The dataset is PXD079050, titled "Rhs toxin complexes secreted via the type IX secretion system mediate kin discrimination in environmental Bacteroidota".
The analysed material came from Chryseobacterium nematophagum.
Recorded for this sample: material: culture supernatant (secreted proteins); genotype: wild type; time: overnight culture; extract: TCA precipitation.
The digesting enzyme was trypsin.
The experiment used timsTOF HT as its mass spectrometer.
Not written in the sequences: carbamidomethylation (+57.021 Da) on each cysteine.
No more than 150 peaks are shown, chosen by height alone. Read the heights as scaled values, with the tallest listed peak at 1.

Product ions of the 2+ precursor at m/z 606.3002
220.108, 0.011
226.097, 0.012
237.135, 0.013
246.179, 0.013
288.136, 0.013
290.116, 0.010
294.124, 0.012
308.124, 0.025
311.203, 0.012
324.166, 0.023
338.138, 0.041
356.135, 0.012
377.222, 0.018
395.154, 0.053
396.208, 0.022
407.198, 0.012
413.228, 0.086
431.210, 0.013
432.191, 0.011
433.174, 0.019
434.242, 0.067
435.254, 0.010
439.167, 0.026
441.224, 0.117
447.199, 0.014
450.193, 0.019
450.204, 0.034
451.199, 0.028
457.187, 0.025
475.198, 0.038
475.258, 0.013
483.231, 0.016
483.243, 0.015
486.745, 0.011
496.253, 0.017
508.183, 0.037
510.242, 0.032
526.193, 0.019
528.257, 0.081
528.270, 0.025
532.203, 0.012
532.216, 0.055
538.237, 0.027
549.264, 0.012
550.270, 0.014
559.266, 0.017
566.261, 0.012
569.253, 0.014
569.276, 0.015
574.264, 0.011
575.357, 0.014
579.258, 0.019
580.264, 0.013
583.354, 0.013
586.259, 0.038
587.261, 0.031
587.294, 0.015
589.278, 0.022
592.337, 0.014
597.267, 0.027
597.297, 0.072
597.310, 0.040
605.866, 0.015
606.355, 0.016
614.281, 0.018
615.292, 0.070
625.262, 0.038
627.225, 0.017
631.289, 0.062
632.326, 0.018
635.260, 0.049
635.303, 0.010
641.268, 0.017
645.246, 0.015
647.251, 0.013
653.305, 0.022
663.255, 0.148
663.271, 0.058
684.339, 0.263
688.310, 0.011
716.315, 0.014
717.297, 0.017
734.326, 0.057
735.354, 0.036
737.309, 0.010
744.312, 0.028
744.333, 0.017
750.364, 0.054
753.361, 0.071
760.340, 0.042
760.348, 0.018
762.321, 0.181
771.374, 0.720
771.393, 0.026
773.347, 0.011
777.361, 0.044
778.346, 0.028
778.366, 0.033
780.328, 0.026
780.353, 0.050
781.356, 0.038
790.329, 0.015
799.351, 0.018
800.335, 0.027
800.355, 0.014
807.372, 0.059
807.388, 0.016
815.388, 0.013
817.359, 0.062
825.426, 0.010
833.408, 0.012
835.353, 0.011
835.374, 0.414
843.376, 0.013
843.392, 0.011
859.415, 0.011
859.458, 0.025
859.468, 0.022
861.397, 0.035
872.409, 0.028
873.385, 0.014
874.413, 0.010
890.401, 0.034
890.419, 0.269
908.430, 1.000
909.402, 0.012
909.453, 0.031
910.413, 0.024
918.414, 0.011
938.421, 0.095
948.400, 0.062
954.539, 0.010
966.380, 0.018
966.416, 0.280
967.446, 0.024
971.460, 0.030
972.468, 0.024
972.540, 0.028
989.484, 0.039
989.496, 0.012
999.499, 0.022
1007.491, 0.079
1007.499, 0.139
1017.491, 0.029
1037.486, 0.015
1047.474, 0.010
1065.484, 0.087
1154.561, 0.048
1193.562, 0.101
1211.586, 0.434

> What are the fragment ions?
237.135 VH internal, 246.179 y2, 288.136 GMV internal, 290.116 SYG-H2O internal, 308.124 SYG internal, 324.166 VHS internal, 338.138 SSY internal, 377.222 y3, 395.154 SSYG internal, 413.228 a4, 434.242 y4, 439.167 SYGM internal, 441.224 b4, 451.199 YGMV internal, 510.242 b5-H2O, 528.257 b5, 569.276 y10-NH3++, 587.294 a6, 597.297 precursor-H2O++, 597.310 y5, 615.292 b6, 684.339 y6, 753.361 y7-H2O, 760.340 b7-H2O, 771.374 y7, 778.346 b7, 817.359 b8-H2O, 835.374 b8, 890.419 y8-H2O, 908.430 y8, 938.421 a9, 948.400 b9-H2O, 966.416 b9, 989.484 y9-H2O, 1007.499 y9, 1037.486 a10, 1047.474 b10-H2O, 1065.484 b10, 1154.561 y10, 1211.586 precursor

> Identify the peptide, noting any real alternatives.
GFVHSSYGMVK
Reliability: 0.99

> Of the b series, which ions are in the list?
b4, b5, b6, b7, b8, b9 and b10.

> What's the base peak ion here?
m/z 908.430 = y8; the last 8 residues (HSSYGMVK), charge 1+.

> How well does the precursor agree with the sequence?
Calculation gives m/z 606.2975, hence an error of +4.4 ppm.